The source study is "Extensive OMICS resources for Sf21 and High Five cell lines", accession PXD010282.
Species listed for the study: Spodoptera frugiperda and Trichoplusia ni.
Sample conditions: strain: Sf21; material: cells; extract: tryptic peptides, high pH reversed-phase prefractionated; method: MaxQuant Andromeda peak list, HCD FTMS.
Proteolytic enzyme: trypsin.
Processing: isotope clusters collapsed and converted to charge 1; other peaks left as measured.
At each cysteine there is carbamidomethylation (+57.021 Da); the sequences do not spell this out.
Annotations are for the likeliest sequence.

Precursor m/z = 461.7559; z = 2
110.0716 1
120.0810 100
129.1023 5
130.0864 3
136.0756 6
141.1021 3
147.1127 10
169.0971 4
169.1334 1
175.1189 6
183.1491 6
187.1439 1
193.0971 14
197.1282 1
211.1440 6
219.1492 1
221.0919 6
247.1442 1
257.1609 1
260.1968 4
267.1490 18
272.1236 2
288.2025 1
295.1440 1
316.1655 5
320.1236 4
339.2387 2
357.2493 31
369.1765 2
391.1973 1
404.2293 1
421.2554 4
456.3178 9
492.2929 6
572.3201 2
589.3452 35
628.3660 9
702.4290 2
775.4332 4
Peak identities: {"120.0810": "imm F", "129.1023": "y1-H2O", "130.0864": "y1-NH3", "147.1127": "y1", "169.1334": "int VP-CO", "183.1491": "int PL-CO", "197.1282": "int VP", "211.1440": "int PL", "260.1968": "y2", "267.1490": "a2", "272.1236": "int GDV", "295.1440": "b2", "320.1236": "int FGD", "339.2387": "y3-H2O", "357.2493": "y3", "369.1765": "int GDVP", "456.3178": "y4", "628.3660": "y6", "775.4332": "y7"}
Suggested sequence: FFGDVPLK
P(correct): 99%
Modified residues: none | Precursor error: +1.3 ppm | Share of listed intensity explained: 68% | Source protein: tRNA(His) guanylyltransferase (LOC118273200, A0A9R0EMZ7) | Position in protein: 138-145 | Species: Spodoptera frugiperda | Order not fixed by the main ion series: G3-D4